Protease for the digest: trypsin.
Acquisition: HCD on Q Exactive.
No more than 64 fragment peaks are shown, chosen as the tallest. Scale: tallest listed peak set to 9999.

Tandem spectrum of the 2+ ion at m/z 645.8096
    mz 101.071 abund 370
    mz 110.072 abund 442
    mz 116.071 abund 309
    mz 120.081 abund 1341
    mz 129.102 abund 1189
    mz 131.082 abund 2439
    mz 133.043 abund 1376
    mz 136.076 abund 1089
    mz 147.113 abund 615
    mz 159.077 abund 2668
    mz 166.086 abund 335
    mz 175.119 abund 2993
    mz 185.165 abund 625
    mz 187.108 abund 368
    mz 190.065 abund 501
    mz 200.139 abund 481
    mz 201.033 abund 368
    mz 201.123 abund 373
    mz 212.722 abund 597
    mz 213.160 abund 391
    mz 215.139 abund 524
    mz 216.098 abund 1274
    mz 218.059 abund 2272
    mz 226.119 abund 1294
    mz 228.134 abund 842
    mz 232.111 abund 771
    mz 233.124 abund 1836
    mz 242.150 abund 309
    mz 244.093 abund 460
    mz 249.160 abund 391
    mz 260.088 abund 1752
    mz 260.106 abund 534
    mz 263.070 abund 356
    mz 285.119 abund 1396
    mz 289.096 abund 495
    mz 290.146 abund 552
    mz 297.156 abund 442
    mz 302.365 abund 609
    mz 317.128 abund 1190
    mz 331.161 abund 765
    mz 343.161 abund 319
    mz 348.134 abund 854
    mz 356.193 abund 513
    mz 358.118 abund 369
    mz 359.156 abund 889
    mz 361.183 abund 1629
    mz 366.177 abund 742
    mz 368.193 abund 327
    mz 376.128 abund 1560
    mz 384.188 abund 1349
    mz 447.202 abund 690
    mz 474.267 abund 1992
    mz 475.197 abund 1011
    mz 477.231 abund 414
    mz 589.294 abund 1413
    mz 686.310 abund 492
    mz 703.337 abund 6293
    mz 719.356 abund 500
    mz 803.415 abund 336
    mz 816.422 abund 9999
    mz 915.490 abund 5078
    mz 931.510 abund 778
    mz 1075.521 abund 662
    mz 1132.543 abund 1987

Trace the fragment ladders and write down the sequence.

The precursor's neutral mass is 1289.605 Da, given m/z 645.8096 and charge 2+.

y-ion series, C-terminus onward, starting at 19.018 (water plus a proton):
y1 175.119: +156.101 = R
y2 290.146: +115.027 = D
y3 361.183: +71.037 = A
y4 474.267: +113.084 = L/I
y5 589.294: +115.027 = D
y6 703.337: +114.043 = N
y7 816.422: +113.085 = L/I
y8 915.490: +99.068 = V
y9 1075.521: +160.031 = C(+57.02)
y10 1132.543: +57.022 = G
Going from the last y ion to the whole peptide (MH+): 158.07 = a gap consistent with A + S, or G + T

Beginning at a proton (1.007), read the b ions from the N-terminus:
b2 159.077: +158.070 = a gap consistent with A + S, or G + T
b3 216.098: +57.021 = G
b4 376.128: +160.030 = C(+57.02)
b5 475.197: +99.069 = V

These steps get as far as (158.070 Da)GC[Carbamidomethyl]VLNDLADR, leaving the gaps open. Read L as L or I.

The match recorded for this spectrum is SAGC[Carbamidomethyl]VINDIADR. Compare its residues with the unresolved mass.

SA accounts for the 158.070 gap (calc. 158.069).
Its calculated mass is 1289.603 Da, and the precursor gives 1289.605.

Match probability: 99%
Peak labels: a2 (131.082), imm(C(cam)) (133.043), b2 (159.077), y1 (175.119), internal VI-CO (185.165), internal GC[Carbamidomethyl]-CO (190.065), internal IN-CO (200.139), internal VI (213.160), b3 (216.098), internal GC[Carbamidomethyl] (218.059), internal IN (228.134), internal C[Carbamidomethyl]V-CO (232.111), internal C[Carbamidomethyl]V (260.106), internal AGC[Carbamidomethyl] (289.096), y2 (290.146), internal GC[Carbamidomethyl]V (317.128), internal IND (343.161), a4 (348.134), b4-H2O (358.118), y3 (361.183), b4 (376.128), a5 (447.202), y4 (474.267), b5 (475.197), y5 (589.294), y6-NH3 (686.310), y6 (703.337), y7 (816.422), y8 (915.490), y9 (1075.521), y10 (1132.543)